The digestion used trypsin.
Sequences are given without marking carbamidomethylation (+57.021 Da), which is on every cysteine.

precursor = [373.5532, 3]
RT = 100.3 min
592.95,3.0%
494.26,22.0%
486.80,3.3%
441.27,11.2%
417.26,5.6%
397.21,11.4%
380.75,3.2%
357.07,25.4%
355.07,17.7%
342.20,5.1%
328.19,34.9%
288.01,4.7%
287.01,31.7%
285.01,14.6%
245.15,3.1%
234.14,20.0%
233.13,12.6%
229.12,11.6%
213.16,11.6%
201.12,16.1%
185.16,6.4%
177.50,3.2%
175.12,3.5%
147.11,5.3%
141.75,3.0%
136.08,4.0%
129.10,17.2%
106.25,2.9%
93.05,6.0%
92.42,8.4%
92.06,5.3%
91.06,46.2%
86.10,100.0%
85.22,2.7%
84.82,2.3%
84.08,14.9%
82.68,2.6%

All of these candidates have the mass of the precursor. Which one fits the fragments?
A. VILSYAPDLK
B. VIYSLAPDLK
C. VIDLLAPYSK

Best fit: C
How many b and y ions does each candidate match? 3 for A, 2 for B and 7 for C.

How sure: secure
Annotation: 84.08 (immonium K-NH3); 86.10 (immonium L/I); 129.10 (y1-H2O); 136.08 (immonium Y); 147.11 (y1); 185.16 (a2); 201.12 (internal ID-CO); 213.16 (b2); 229.12 (internal ID); 234.14 (y2); 328.19 (b3); 342.20 (internal IDL); 397.21 (y3); 441.27 (b4); 494.26 (y4)